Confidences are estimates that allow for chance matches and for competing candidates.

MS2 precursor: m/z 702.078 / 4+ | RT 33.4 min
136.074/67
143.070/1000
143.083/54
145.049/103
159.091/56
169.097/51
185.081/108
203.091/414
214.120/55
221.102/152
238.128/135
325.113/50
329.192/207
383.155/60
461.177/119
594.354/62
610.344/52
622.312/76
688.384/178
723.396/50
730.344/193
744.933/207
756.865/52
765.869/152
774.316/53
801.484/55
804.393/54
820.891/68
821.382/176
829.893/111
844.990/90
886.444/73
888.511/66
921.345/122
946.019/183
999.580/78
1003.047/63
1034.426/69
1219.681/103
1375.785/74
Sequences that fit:
1. QLDQC(cam)EM(ox)ILQASEYEDLEHKPGR - probable
Backbone bonds with an ion: 10 of 22; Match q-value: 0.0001; Species: Homo sapiens
Ions assigned:
329.192 y3
594.354 y5
723.396 y6
622.312 y10^2
730.344 y12^2
765.869 y13^2
829.893 y14^2
886.444 y15^2
774.316 b6
921.345 b7
1034.426 b8
756.865 y13-18^2
820.891 y14-18^2
821.382 y14-17^2
136.074 Imm-Y

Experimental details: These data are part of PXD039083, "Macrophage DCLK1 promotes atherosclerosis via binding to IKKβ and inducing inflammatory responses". Species sampled: Homo sapiens. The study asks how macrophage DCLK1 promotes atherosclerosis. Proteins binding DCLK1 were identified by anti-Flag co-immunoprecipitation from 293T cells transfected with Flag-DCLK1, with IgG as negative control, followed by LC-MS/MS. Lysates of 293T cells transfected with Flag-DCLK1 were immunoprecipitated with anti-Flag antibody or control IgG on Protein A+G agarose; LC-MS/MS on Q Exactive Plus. Experimental condition: strain: HEK293T; material: cell lysate immunoprecipitate; genotype: Flag-DCLK1 overexpression; extract: co-immunoprecipitation. Cleaved with trypsin. Fragment spectra were generated by HCD and measured on Q Exactive Plus.